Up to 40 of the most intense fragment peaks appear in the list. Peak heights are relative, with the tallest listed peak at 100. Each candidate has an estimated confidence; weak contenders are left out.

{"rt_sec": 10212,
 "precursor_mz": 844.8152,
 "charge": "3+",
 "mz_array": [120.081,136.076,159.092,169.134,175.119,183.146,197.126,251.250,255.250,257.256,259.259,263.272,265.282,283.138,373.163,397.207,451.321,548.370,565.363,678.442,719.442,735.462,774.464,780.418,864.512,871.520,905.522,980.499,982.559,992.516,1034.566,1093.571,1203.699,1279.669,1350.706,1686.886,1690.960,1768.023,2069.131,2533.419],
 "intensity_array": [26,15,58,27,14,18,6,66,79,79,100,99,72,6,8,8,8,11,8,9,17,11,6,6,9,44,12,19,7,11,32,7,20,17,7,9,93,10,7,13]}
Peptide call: [TMTpro]-LMLGWEPVVPLEEGLNK[TMTpro]
Reliability: 99%
Competing matches: none in contention
Elemental formula: C105[13C]14H192N22[15N]4O31S | Mass error: -3.2 ppm | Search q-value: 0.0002 | Neutral mass: 2531.424 Da | Stretches of unproven order: L1-G4, P7-V9, P10-E12
What each peak is: W immonium (159.09), y1 (451.32), y2 (565.36), y3 (678.44), b4 (719.44), y4 (735.46), y5 (864.51), b5 (905.52), b6 (1034.57), y8 (1203.70)

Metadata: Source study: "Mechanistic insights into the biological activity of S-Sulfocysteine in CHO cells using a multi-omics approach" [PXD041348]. Sample origin: Cricetulus griseus. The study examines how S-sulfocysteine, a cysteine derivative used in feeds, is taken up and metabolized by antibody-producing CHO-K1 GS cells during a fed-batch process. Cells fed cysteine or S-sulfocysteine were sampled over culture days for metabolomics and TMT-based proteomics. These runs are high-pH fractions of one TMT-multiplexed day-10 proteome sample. Sample details: run type: fraction series; strain: CHO-K1 GS; material: cells; extract: tryptic peptides, high pH reversed-phase fraction; fraction: fraction 3. Proteolysis was carried out with trypsin. Instrument | timsTOF Pro.